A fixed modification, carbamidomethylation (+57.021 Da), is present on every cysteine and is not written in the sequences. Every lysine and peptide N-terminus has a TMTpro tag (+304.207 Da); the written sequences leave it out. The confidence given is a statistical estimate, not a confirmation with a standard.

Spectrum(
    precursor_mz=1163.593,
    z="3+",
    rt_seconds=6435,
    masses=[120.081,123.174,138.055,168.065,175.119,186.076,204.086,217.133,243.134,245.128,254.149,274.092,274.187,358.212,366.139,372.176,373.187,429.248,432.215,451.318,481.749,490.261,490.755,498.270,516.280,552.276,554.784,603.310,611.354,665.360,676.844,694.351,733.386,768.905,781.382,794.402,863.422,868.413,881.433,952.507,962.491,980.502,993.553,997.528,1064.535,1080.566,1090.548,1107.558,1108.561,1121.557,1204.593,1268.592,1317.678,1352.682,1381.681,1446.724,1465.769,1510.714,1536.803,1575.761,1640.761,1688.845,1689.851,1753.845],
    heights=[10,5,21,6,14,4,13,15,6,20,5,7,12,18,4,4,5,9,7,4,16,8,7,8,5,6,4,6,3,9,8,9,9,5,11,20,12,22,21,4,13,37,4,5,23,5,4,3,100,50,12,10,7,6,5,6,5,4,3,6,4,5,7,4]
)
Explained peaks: y1 at 175.119, y2 at 274.187, y4 at 490.261, y6 at 694.351, y7 at 781.382, y8 at 868.413, y10 at 1064.535, y11 at 1121.557, y12 at 1268.592, y13 at 1381.681, y14 at 1510.714, b2 at 552.276, b3 at 665.360, b4 at 794.402, b5 at 881.433, b6 at 980.502, b7 at 1108.561, b9 at 1352.682, b10 at 1465.769, b11 at 1536.803, y12-64 at 1204.593, y13-64 at 1317.678, y14-64 at 1446.724, y15-64 at 1575.761, y16-64 at 1688.845, b5-18 at 863.422, b6-18 at 962.491, b7-18 at 1090.548, a6 at 952.507, a7 at 1080.566, internal PF-28 at 217.133, internal LE at 243.134, internal PF at 245.128, internal GPV at 254.149, internal PFL at 358.212, internal LEE at 372.176, internal QPF at 373.187, internal PFLA at 429.248, internal PFLAS at 516.280, imm(F) at 120.081, y16-64 iso1 at 1689.851
Call: SCLESVQPFLASILEELM[Oxidation]GPVSSGFSEVR
Estimated confidence: 0.99
Chemical formula: C147[13C]7H247N35[15N]2O50S2
Calculated mass: 3487.7539 Da
Matched intensity: 78%
Bond coverage: 20 of 28
Source protein: Protein Niban 1 (NIBAN1, Q9BZQ8)
Protein positions: 338-366
Neutral mass: 3487.757 Da
Order not shown by the fragments: S1-C2, P8-F9, S12-E15, P20-V21, G24-F25, S26-E27

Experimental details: The sample originates from Homo sapiens. Cleavage enzyme: trypsin. Fragmentation by HCD; spectra measured on Orbitrap Exploris 480.